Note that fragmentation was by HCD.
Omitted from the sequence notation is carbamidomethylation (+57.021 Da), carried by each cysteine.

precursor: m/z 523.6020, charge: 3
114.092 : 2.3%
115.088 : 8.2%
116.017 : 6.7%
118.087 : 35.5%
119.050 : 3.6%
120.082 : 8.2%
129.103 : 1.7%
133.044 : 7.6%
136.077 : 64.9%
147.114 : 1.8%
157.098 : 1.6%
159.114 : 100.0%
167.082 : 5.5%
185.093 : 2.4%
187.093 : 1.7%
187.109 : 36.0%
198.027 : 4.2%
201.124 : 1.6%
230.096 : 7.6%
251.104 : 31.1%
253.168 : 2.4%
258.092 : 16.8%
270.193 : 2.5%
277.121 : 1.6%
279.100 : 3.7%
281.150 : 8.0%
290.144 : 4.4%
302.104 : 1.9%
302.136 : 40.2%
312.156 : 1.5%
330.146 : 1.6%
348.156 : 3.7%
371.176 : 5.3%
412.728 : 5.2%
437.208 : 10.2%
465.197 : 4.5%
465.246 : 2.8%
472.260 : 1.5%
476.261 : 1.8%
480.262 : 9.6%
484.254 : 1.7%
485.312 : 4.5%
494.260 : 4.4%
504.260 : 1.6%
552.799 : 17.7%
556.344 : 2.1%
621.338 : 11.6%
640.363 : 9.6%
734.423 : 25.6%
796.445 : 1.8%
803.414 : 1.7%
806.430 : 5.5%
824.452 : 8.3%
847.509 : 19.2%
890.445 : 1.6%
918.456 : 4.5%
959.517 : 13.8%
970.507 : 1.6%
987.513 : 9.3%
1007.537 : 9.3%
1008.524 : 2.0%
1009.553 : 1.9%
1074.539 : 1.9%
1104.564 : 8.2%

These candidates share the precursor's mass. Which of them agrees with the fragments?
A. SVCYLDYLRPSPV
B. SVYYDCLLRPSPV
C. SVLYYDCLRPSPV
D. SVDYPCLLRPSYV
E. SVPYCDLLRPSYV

D - SVDYPCLLRPSYV. Ion types: b and y; matched: 2 for A, 2 for B, 2 for C, 11 for D and 7 for E.

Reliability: secure, 99%
Fragment assignments: 118.087 (y1); 281.150 (y2); 621.338 (y5); 734.423 (y6); 847.509 (y7); 1007.537 (y8); 552.799 (y9^2); 187.109 (b2); 302.136 (b3); 465.197 (b4); 1104.564 (b9); 159.114 (a2); 437.208 (a4); 157.098 (int(PS-CO)); 167.082 (int(PS-H2O)); 185.093 (int(PS)); 230.096 (int(PC-CO)); 251.104 (int(SY)); 258.092 (int(PC)); 270.193 (int(LR)); 279.100 (int(DY)); 330.146 (int(PSY-H2O)); 348.156 (int(PSY)); 371.176 (int(PCL)); 504.260 (int(RPSY)); 640.363 (int(PCLLR)); 133.044 (imm. C(cam)); 136.077 (imm. Y)